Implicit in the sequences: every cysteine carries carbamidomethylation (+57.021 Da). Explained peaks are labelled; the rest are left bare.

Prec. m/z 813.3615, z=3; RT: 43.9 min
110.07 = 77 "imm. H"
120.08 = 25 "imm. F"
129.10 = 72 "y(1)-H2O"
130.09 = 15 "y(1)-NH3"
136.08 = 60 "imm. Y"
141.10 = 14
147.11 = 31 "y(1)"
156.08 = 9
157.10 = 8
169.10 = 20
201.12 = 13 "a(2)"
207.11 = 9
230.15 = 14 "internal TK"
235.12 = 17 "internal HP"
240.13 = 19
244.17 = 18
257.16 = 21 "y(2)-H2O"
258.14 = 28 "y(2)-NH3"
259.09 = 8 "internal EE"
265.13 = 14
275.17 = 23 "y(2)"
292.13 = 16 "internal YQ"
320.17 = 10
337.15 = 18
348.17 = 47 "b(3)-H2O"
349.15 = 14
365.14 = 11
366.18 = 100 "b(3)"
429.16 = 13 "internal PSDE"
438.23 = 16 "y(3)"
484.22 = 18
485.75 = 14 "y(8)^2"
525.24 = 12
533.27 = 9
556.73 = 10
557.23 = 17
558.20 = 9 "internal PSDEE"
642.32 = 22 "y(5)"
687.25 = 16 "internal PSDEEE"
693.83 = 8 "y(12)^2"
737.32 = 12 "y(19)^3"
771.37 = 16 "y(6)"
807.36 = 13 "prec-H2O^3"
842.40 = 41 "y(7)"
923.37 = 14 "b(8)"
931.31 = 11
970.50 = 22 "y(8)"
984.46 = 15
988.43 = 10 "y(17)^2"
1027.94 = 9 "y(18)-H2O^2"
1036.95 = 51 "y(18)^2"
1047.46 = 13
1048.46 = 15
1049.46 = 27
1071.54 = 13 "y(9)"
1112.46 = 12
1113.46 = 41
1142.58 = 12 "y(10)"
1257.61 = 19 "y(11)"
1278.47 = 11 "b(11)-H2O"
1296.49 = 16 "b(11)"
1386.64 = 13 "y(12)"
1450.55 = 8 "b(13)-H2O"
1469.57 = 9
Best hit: EVHPSDEEEEDATKAEGFYQK (99%)
Mods: none; Elemental formula: C104H152N26O42; Mass error: +2.8 ppm; Intensity explained: 72%; Backbone bonds with an ion: 15 of 20; Protein: Microtubule-associated protein 1A (MAP1A, P78559); Protein positions: 663-683; Order taken from the database: E1-V2, S5-E8, G17-F18

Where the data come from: Sample species: Homo sapiens. Sample conditions: clinical group: histologically normal; time: adult; material: frontal cortex; extract: basic reversed-phase peptide fractionation; method: basic reversed-phase fractionation, LTQ Orbitrap Elite; fraction: 03. Fragmentation used: HCD.